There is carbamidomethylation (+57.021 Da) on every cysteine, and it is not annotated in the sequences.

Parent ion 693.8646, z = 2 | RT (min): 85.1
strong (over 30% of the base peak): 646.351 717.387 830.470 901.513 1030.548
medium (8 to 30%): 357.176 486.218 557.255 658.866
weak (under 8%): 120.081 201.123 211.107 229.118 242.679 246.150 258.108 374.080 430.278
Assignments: 201.123 [a2], 211.107 [b2-H2O], 229.118 [b2], 258.108 [QE internal], 357.176 [b3], 430.278 [y4], 486.218 [b4], 557.255 [b5], 646.351 [y6], 717.387 [y7], 830.470 [y8], 901.513 [y9], 1030.548 [y10]
Candidate: [+27.9949]-SLQEALASELAAR
Confidence in the match: probable
Mass error: -0.3 ppm
Backbone bonds with an ion: 7 of 12

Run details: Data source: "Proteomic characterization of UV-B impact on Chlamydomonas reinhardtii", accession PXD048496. The analysed material came from Chlamydomonas reinhardtii. Recorded for this sample: material: cells, membrane-enriched pellet; treatment: control (UV-B blocked); time: 16 h; medium: High Salt Medium. The peptides result from digestion with trypsin. MS/MS acquired on Q Exactive HF.